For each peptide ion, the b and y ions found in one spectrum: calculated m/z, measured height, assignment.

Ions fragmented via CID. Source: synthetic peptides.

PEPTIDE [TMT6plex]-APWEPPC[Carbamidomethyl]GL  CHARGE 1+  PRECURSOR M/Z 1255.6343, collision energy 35
446.207 5 [y4+]
543.260 63 [y5+]
584.339 11 [b3+]
672.302 3 [y6+]
713.382 100 [b4+]
810.435 6 [b5+]
955.434 55 [y8+]
1067.518 5 [b7+]
1124.540 7 [b8+]

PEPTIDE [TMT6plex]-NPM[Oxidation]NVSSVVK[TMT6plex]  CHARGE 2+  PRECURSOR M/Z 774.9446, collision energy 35
344.213 100 [b1+]
376.276 56 [y1+]
441.266 4 [b2+]
475.344 42 [y2+]
574.413 15 [y3+]
588.301 6 [b3+]
603.342 23 [y9++]
661.445 20 [y4+]
702.344 14 [b4+]
748.477 76 [y5+]
801.413 25 [b5+]
847.545 14 [y6+]
888.445 7 [b6+]
961.588 17 [y7+]
975.477 6 [b7+]
1074.545 18 [b8+]
1108.623 4 [y8+]
1173.614 34 [b9+]
1205.676 83 [y9+]

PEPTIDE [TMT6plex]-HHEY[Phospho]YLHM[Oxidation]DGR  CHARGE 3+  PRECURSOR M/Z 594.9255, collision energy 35
175.119 2 [y1+]
232.140 43 [y2+]
252.648 3 [b2++]
316.134 8 [y5++]
317.169 11 [b3++]
347.167 5 [y3+]
367.229 9 [b1+]
372.677 3 [y6++]
438.684 28 [b4++]
454.208 3 [y7++]
494.203 13 [y4+]
504.288 14 [b2+]
520.215 31 [b5++]
575.723 16 [y8++]
576.758 34 [b6++]
631.262 38 [y5+]
633.331 11 [b3+]
640.244 9 [y9++]
645.287 19 [b7++]
708.774 11 [y10++]
718.805 5 [b8++]
744.346 60 [y6+]
776.318 100 [b9++]
804.829 5 [b10++]
876.360 3 [b4+]
907.409 4 [y7+]
1039.424 4 [b5+]
1150.439 2 [y8+]
1152.508 14 [b6+]

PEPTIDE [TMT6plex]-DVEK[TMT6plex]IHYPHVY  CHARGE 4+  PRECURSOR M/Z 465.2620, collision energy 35
182.081 4 [y1+]
281.150 4 [y2+]
345.197 2 [b1+]
394.241 8 [b6+++]
408.195 2 [y6++]
418.208 1 [y3+]
429.247 2 [y8+++]
448.596 3 [b7+++]
480.947 3 [b8+++]
505.284 5 [y10+++]
515.261 3 [y4+]
522.329 8 [b5++]
526.633 100 [b9+++]
559.656 18 [b10+++]
573.308 2 [b3+]
590.858 7 [b6++]
672.390 18 [b7++]
678.325 2 [y5+]

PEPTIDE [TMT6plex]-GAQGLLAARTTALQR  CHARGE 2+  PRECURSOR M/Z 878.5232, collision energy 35
287.192 3 [b1+]
303.178 2 [y2+]
358.229 5 [b2+]
416.262 2 [y3+]
458.770 2 [y8++]
486.287 8 [b3+]
487.299 5 [y4+]
534.330 2 [b9++]
543.309 8 [b4+]
550.830 2 [y10++]
588.346 4 [y5+]
607.372 1 [y11++]
635.377 2 [b11++]
635.883 5 [y12++]
656.393 15 [b5+]
670.896 7 [b12++]
689.394 11 [y6+]
699.912 4 [y13++]
727.438 100 [b13++]
735.431 6 [y14++]
769.477 15 [b6+]
791.467 42 [b14++]
840.514 16 [b7+]
845.495 1 [y7+]
911.551 7 [b8+]
916.532 1 [y8+]
987.569 3 [y9+]
1067.652 6 [b9+]
1100.653 2 [y10+]
1168.700 3 [b10+]
1269.748 2 [b11+]
1270.759 3 [y12+]
1340.785 3 [b12+]
1398.818 2 [y13+]
1453.869 8 [b13+]
1581.927 30 [b14+]

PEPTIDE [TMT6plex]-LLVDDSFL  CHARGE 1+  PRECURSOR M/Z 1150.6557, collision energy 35
343.254 7 [b1+]
456.338 18 [b2+]
555.407 18 [b3+]
670.434 54 [b4+]
785.461 100 [b5+]
808.409 4 [y7+]
872.493 36 [b6+]
1019.561 49 [b7+]

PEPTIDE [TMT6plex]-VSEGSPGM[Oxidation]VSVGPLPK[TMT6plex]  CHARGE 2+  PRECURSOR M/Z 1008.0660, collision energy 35
329.239 5 [b1+]
376.276 7 [y1+]
416.271 5 [b2+]
473.328 100 [y2+]
545.313 18 [b3+]
586.413 3 [y3+]
602.335 15 [b4+]
663.886 3 [y11++]
683.465 20 [y4+]
689.367 50 [b5+]
740.487 76 [y5+]
786.419 1 [b6+]
839.555 19 [y6+]
843.441 7 [b7+]
926.587 45 [y7+]
990.476 10 [b8+]
1025.656 21 [y8+]
1089.545 18 [b9+]
1172.691 1 [y9+]
1176.577 13 [b10+]
1229.713 3 [y10+]
1275.645 33 [b11+]
1326.765 31 [y11+]
1332.667 15 [b12+]
1413.797 4 [y12+]
1429.719 1 [b13+]
1470.819 12 [y13+]
1542.803 38 [b14+]
1599.861 2 [y14+]
1686.893 7 [y15+]

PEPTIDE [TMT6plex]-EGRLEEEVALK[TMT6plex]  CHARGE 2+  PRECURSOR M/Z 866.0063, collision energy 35
359.213 3 [b1+]
376.276 20 [y1+]
489.360 13 [y2+]
536.777 2 [b7++]
560.397 14 [y3+]
572.335 7 [b3+]
586.311 2 [b8++]
621.830 5 [b9++]
658.393 2 [y9++]
659.465 17 [y4+]
678.372 7 [b10++]
685.419 3 [b4+]
686.904 100 [y10++]
788.508 30 [y5+]
814.462 18 [b5+]
917.551 17 [y6+]
943.505 15 [b6+]
1046.593 3 [y7+]
1072.547 16 [b7+]
1159.677 9 [y8+]
1171.616 7 [b8+]
1242.653 12 [b9+]
1355.737 18 [b10+]
1372.800 4 [y10+]

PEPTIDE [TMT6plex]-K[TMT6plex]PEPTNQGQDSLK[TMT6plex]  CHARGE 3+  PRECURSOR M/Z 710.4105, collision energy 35
294.218 10 [b1++]
342.744 2 [b2++]
376.276 42 [y1+]
407.265 42 [b3++]
410.242 2 [y5++]
438.753 2 [y6++]
455.792 10 [b4++]
489.360 19 [y2+]
502.782 3 [y7++]
506.316 12 [b5++]
559.804 12 [y8++]
563.337 34 [b6++]
576.392 61 [y3+]
587.428 44 [b1+]
610.328 7 [y9++]
627.366 29 [b7++]
655.877 85 [b8++]
658.854 37 [y10++]
684.481 24 [b2+]
691.419 47 [y4+]
719.906 14 [b9++]
771.902 17 [y12++]
777.420 100 [b10++]
813.523 15 [b3+]
819.477 10 [y5+]
820.936 20 [b11++]
876.499 37 [y6+]
877.478 25 [b12++]
910.576 3 [b4+]
1004.557 2 [y7+]
1011.624 7 [b5+]
1118.600 7 [y8+]
1125.667 7 [b6+]
1310.747 2 [b8+]
1316.701 10 [y10+]
1542.796 7 [y12+]

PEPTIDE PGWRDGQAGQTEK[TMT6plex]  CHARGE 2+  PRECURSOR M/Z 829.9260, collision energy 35
341.161 4 [b3+]
376.276 37 [y1+]
497.262 16 [b4+]
505.318 13 [y2+]
524.285 1 [y8++]
577.771 1 [b11++]
606.366 19 [y3+]
612.289 81 [b5+]
642.292 3 [b12++]
659.849 7 [y10++]
669.310 4 [b6+]
734.425 7 [y4+]
752.889 22 [y11++]
781.400 19 [y12++]
791.446 37 [y5+]
797.369 13 [b7+]
862.483 21 [y6+]
868.406 8 [b8+]
925.427 4 [b9+]
990.542 5 [y7+]
1047.563 100 [y8+]
1053.486 9 [b10+]
1154.534 3 [b11+]
1162.590 22 [y9+]
1283.576 25 [b12+]
1504.771 29 [y11+]